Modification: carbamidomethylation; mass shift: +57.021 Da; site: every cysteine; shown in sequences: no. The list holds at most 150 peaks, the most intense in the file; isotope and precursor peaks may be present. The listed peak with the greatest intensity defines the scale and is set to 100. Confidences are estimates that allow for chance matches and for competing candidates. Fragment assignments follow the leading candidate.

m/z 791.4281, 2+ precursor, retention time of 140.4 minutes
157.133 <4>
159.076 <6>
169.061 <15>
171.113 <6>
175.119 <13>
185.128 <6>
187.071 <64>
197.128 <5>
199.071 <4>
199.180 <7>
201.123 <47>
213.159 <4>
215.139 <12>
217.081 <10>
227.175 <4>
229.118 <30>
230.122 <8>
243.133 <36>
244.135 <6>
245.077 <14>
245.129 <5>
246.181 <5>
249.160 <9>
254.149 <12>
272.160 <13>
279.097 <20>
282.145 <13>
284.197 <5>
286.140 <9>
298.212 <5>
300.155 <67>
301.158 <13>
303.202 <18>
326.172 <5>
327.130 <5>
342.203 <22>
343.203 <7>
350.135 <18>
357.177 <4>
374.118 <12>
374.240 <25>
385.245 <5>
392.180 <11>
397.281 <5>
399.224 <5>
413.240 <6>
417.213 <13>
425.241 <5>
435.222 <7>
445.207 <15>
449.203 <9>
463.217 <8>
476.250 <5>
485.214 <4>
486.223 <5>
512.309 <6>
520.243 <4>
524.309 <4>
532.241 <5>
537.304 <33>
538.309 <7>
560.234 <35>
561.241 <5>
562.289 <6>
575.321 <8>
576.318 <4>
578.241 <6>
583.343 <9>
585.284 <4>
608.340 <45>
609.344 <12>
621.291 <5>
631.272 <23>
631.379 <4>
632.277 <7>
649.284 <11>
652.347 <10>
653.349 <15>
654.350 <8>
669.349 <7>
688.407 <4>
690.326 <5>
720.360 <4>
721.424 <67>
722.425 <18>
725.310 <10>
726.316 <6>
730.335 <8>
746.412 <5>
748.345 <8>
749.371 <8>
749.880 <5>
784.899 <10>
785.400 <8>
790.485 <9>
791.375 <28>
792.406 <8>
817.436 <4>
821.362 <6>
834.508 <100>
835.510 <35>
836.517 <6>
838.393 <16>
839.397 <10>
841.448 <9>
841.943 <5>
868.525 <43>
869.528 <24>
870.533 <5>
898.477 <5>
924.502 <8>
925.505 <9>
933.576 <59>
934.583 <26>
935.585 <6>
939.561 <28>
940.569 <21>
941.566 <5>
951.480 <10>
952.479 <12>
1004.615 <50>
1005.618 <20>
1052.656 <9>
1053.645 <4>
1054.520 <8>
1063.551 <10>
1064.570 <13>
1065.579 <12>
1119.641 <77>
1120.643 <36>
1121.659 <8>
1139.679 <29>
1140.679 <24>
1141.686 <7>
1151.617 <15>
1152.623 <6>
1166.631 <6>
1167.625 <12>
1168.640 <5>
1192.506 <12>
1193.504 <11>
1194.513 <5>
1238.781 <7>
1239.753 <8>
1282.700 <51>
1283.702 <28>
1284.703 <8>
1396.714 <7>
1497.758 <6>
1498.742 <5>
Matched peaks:
246.181 → y2+ +VK
303.202 → y3+ +G
374.240 → y4+ +A
537.304 → y5+ +Y
608.340 → y6+ +A
721.424 → y7+ +L
834.508 → y8+ +I
933.576 → y9+ +V
1004.615 → y10+ +A
1119.641 → y11+ +D
1282.700 → y12+ +Y
187.071 → b2+ +EG
300.155 → b3+ +L
463.217 → b4+ +Y
578.241 → b5+ +D
649.284 → b6+ +A
748.345 → b7+ +V
169.061 → b2-H2O+
282.145 → b3-H2O+
445.207 → b4-H2O+
560.234 → b5-H2O+
631.272 → b6-H2O+
730.335 → b7-H2O+
159.076 → a2+
272.160 → a3+
435.222 → a4+
621.291 → a6+
720.360 → a7+
157.133 → int LA-CO
171.113 → int GL
185.128 → int LA
199.180 → int IL-CO
213.159 → int VI
227.175 → int IL
279.097 → int YD
284.197 → int AVI
286.140 → int DAV
298.212 → int ILA
350.135 → int YDA
392.180 → int LYD
397.281 → int AVIL
399.224 → int DAVI
449.203 → int GLYD
301.158 → b3+ iso1
538.309 → y5+ iso1
561.241 → b5-H2O+ iso1
609.344 → y6+ iso1
632.277 → b6-H2O+ iso1
722.425 → y7+ iso1
835.510 → y8+ iso1
836.517 → y8+ iso2
934.583 → y9+ iso1
935.585 → y9+ iso2
1005.618 → y10+ iso1
1120.643 → y11+ iso1
1283.702 → y12+ iso1
1284.703 → y12+ iso2
Candidates:
1. EGLYDAVILAYAGVK | 99%
Modified residues: none
Elemental formula: C74H116N16O22
Calculated monoisotopic mass: 1580.8450 Da
Intensity explained: 55%
Likely co-fragmented peptide: LEVVSIAPLIGEAIR [z=2] - y1+ 175.119, b2+ 243.133, b3+ 342.203, y8+ 868.525, y9+ 939.561, y11+ 1139.679

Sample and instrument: Sample from Aquifex aeolicus. Digestion: trypsin. Precursors were fragmented using HCD; instrument: Q Exactive.